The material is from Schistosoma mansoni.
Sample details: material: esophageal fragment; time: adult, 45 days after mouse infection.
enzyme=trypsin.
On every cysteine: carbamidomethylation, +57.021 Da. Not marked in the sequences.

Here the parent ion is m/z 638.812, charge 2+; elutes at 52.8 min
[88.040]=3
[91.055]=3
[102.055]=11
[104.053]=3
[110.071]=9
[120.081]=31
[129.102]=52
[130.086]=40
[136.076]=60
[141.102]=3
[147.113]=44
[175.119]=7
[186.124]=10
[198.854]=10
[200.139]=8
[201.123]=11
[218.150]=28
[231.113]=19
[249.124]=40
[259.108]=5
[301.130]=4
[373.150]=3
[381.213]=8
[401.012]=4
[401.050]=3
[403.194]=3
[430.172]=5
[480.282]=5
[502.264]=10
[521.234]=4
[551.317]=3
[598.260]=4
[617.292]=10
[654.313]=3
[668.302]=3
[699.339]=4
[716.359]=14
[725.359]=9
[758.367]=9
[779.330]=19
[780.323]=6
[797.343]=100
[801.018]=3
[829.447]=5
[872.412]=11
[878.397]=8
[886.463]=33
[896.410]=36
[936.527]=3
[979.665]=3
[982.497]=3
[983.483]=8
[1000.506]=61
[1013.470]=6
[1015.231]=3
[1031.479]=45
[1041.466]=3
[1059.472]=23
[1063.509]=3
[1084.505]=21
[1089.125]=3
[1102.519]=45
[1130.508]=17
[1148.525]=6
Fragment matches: 102.055 a1 | 120.081 imm F | 129.102 y1-H2O | 130.086 y1-NH3 | 136.076 imm Y | 147.113 y1 | 200.139 y2-H2O | 201.123 y2-NH3 | 218.150 y2 | 249.124 a2 | 259.108 b2-H2O | 373.150 b3-H2O | 381.213 y3 | 430.172 b4-H2O | 480.282 y4 | 617.292 y5 | 699.339 y6-NH3 | 716.359 y6 | 779.330 b7-H2O | 780.323 b7-NH3 | 797.343 b7 | 829.447 y7 | 878.397 b8-H2O | 886.463 y8 | 896.410 b8 | 982.497 y9-H2O | 983.483 y9-NH3 | 1000.506 y9 | 1031.479 a9 | 1041.466 b9-H2O | 1059.472 b9 | 1102.519 a10 | 1130.508 b10
Assignment: EFNGLVDVYAK with a sodium ion in place of a proton (+21.982 Da) (unlocalised) - good